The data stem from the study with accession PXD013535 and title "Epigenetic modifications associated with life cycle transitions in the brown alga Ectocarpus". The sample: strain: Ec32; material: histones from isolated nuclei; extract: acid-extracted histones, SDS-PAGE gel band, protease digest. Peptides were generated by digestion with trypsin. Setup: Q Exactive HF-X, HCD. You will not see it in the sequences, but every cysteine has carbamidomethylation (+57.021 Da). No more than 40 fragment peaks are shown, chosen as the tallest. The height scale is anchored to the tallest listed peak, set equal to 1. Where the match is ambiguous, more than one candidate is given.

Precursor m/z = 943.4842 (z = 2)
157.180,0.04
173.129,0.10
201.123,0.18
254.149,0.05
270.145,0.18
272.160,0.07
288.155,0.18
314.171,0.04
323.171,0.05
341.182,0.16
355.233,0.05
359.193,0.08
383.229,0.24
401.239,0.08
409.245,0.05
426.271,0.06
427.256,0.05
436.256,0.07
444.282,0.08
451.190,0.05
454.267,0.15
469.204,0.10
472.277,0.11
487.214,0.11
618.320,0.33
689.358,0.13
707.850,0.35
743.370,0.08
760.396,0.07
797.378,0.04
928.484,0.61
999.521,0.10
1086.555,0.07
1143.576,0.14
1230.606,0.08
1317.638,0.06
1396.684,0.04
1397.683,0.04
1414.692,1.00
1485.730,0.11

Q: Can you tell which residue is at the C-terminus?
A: R, arginine.

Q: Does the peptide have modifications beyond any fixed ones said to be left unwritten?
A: No, nothing to report.

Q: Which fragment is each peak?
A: 1414.692 -> y16+; 928.484 -> y10+; 707.850 -> y16++; 618.320 -> y6+; 383.229 -> b4-H2O+; 270.145 -> b3-H2O+; 201.123 -> b2+; 288.155 -> b3+; 454.267 -> b5-H2O+; 1143.576 -> y13+; 689.358 -> y7+; 472.277 -> b5+; 487.214 -> int PSSGSA; 1485.730 -> y17+; 999.521 -> y11+; 173.129 -> a2+; 1230.606 -> y14+; 444.282 -> a5+; 743.370 -> y17++; 401.239 -> b4+; 272.160 -> int SLA; 760.396 -> y8+; 1086.555 -> y12+; 1317.638 -> y15+; 254.149 -> int SLA-H2O; 1397.683 -> y16-H2O+ M+1; 1396.684 -> y16-H2O+

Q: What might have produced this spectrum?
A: SLSLAPSSGSAPAAAPASTSR - 99%

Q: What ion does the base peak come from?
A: It is y16+ at m/z 1414.692: the last 16 residues (PSSGSAPAAAPASTSR), charge 1+.

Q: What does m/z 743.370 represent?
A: The ion at m/z 743.370 is y17++, corresponding to the last 17 residues (APSSGSAPAAAPASTSR), charge 2+.